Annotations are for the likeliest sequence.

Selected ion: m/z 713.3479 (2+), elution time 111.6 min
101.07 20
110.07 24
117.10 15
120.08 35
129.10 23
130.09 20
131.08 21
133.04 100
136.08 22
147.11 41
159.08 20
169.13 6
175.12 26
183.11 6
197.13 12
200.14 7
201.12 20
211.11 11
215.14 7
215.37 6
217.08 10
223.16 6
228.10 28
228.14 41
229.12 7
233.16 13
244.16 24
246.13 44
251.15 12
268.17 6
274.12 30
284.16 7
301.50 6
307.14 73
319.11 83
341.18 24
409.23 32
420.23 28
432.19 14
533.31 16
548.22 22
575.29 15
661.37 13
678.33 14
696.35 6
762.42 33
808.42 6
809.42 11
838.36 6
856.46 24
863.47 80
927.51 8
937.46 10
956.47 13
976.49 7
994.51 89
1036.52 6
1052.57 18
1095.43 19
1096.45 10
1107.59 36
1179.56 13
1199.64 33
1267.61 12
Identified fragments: Imm-Q = 101.07, y1-H2O+ = 129.10, y1-NH3+ = 130.09, a2+ = 131.08, Imm-C(cam) = 133.04, y1+ = 147.11, b2+ = 159.08, internal C[+57.0215]L-CO = 246.13, internal C[+57.0215]L = 274.12, y2+ = 307.14, b3+ = 319.11, y3+ = 420.23, b4+ = 432.19, y4+ = 533.31, y5+ = 661.37, y6+ = 762.42, y7+ = 863.47, y8-H2O+ = 976.49, y8+ = 994.51, y9+ = 1107.59, y10+ = 1267.61
Sequence: SAC[+57.0215]LMTTQLIC[+57.0215]K
How sure: 99%
Calculated monoisotopic mass: 1424.6826 Da
Precursor mass error: -0.9 ppm
Cleavages seen: 10 of 11
Precursor neutral mass: 1424.681 Da

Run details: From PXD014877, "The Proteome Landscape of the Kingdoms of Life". Conditions of this sample: organism: Gallus gallus; fraction: high-pH fraction 7. Peptides were produced with trypsin as the protease. Setup: Q Exactive, HCD.